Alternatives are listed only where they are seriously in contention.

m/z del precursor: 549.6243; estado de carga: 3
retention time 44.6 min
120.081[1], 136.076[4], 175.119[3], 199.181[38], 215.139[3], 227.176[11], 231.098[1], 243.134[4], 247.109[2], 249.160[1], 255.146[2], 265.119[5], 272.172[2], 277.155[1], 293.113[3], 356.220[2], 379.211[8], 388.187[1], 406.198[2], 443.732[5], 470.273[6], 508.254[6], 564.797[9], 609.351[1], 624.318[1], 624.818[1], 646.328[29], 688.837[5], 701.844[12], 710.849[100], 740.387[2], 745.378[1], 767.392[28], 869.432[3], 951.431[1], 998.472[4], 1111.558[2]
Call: IIEYLEEMRPTPR [99%]
Mods: none; Formula: C73H119N19O22S; Theoretical neutral mass: 1645.8498 Da; Intensity explained: 96%; From protein: Maleylacetoacetate isomerase (GSTZ1, O43708); Species: Homo sapiens; Neutral mass: 1645.851 Da; Order taken from the database: M8-R9, P10-T11
Ion assignments: 136.076: imm. Y | 175.119: y1 | 199.181: a2 | 215.139: internal-IE-CO | 227.176: b2 | 243.134: internal-IE | 249.160: internal-YL-CO | 255.146: y2-NH3 | 265.119: internal-EY-CO | 272.172: y2 | 277.155: internal-YL | 293.113: internal-EY | 356.220: b3 | 379.211: y6²⁺ | 388.187: internal-IEY-H2O | 406.198: internal-IEY | 443.732: y7²⁺ | 470.273: y4 | 508.254: y8²⁺ | 564.797: y9²⁺ | 609.351: y5-NH3 | 646.328: y10²⁺ | 701.844: y11-H2O²⁺ | 710.849: y11²⁺ | 740.387: y6-NH3 | 767.392: y12²⁺ | 869.432: y7-NH3 | 998.472: y8-NH3 | 1111.558: y9-NH3

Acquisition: Material from Homo sapiens was analysed. Fragmented using HCD.